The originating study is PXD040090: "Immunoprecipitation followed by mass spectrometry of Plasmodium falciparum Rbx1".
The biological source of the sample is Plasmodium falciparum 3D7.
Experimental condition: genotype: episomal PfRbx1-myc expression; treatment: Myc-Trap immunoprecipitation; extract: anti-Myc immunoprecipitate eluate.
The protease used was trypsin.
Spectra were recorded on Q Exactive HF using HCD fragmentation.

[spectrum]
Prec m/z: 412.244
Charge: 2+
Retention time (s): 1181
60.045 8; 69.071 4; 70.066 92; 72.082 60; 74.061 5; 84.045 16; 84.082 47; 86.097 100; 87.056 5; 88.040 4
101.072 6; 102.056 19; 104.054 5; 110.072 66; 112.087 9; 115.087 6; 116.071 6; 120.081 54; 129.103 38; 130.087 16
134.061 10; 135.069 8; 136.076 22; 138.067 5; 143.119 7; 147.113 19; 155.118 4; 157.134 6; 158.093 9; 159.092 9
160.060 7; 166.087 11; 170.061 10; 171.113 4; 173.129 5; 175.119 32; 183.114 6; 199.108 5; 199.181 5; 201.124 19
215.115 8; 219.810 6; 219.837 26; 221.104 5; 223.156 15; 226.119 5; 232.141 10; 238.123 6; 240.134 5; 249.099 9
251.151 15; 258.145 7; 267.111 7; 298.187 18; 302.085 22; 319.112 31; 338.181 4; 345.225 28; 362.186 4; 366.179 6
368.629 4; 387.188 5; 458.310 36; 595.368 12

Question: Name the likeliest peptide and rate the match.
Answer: VEHLLGR (confidence 0.95)

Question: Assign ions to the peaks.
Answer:
72.082	imm(V)
84.045	imm(E-H2O)
86.097	imm(L/I)
102.056	imm(E)
110.072	imm(H)
112.087	imm(R-NH3)
158.093	y1-NH3
175.119	y1
201.124	a2
215.115	y2-NH3
232.141	y2
240.134	b4²⁺
298.187	y5²⁺
338.181	a3
345.225	y3
366.179	b3
458.310	y4
595.368	y5